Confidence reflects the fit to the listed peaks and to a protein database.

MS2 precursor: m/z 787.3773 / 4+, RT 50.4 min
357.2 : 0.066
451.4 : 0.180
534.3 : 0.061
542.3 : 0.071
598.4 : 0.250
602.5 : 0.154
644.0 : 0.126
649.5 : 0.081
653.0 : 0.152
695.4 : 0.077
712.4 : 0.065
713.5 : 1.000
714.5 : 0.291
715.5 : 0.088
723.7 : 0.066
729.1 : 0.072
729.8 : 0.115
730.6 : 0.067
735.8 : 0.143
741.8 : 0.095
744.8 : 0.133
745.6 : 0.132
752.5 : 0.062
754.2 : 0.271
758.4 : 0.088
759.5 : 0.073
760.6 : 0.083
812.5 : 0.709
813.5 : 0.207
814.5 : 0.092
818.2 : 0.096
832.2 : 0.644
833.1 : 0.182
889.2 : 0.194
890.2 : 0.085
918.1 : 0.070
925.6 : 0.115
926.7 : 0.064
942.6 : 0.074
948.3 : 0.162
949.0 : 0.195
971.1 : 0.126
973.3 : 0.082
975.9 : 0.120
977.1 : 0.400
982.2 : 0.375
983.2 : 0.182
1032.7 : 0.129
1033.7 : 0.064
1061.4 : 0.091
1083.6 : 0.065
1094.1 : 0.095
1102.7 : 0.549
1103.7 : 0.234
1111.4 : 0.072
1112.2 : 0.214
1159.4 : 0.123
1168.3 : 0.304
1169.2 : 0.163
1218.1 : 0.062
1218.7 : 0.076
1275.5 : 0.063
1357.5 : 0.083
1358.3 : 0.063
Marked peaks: 713.5 y3, 812.5 y4, 832.2 b11 2+, 1102.7 b17-H2O 2+, 982.2 b14 2+, 1168.3 b18 2+, 714.5 y3 isotope, 754.2 b9 2+, 598.4 y2, 813.5 y4 isotope, 889.2 b12 2+, 451.4 y1, 602.5 b7 2+, 653.0 b8 2+, 1032.7 b15 2+, 925.6 y5, 1061.4 b16 2+, 695.4 y3-H2O, 1111.4 b17 2+, 542.3 y7 2+, 357.2 y3 2+, 1083.6 y7, 926.7 y5 isotope, 1275.5 b20 2+
Call: (itraq8)-HTQENC(cam)ETW(ox)GVNGETGTLVDM(ox)K(itraq8)
Estimated confidence: 0.70
Lower-ranked matches: something unlisted, 0.30
Precursor neutral mass: 3145.480 Da

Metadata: Taxonomy: Rattus rattus. Experimental condition: material: INS-1E insulinoma cells; strain: INS-1E. Protease used: trypsin. The instrument was LTQ Orbitrap Velos, and the fragmentation method was CID. Low-resolution MS/MS; allow 0.5 m/z on fragment masses.